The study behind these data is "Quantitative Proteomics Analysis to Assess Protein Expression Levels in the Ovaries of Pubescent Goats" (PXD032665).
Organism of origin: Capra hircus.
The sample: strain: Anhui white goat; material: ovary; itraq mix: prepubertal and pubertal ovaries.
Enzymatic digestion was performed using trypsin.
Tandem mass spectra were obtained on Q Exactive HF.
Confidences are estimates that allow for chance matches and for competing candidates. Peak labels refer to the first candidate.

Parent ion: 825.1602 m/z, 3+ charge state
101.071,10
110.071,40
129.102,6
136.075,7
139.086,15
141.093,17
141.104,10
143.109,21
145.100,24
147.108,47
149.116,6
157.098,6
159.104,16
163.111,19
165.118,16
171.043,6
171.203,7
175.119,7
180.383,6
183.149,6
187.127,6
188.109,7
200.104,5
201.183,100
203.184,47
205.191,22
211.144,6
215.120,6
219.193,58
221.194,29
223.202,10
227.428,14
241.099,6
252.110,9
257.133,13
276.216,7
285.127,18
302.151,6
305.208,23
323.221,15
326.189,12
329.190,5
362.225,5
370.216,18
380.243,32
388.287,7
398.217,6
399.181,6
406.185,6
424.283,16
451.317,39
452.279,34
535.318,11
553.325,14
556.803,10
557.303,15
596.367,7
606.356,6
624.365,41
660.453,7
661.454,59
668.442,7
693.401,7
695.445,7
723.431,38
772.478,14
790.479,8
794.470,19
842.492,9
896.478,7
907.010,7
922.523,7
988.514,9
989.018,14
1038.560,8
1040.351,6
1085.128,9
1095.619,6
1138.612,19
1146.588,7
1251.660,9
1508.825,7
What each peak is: 101.07 = immonium Q, 424.28 = a1+, 451.32 = y1+, 452.28 = b1+, 535.32 = b2-H2O+, 553.33 = b2+, 596.37 = a3+, 606.36 = b3-H2O+, 624.37 = b3+, 661.45 = y3+, 668.44 = y6++, 723.43 = b4+, 772.48 = y4-H2O+, 794.47 = b5+, 842.49 = b10++, 907.01 = b11++, 922.52 = b6+, 1138.61 = b8+
Leading candidate: [iTRAQ8plex]-FTAVAQTDLK[iTRAQ8plex]EPLK[iTRAQ8plex], 0.99
Modified residues: an iTRAQ 8-plex tag on the N-terminus, an iTRAQ 8-plex tag on K10 and an iTRAQ 8-plex tag on K14
Elemental formula: C92[13C]21H189N26[15N]3O31
Calculated monoisotopic mass: 2472.4720 Da
Mass error: -5.3 ppm
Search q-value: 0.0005
From protein: Glia-derived nexin (SERPINE2, A0A452EUU7)
Order not fixed by the main ion series: T7-D8, L9-K10, P12-L13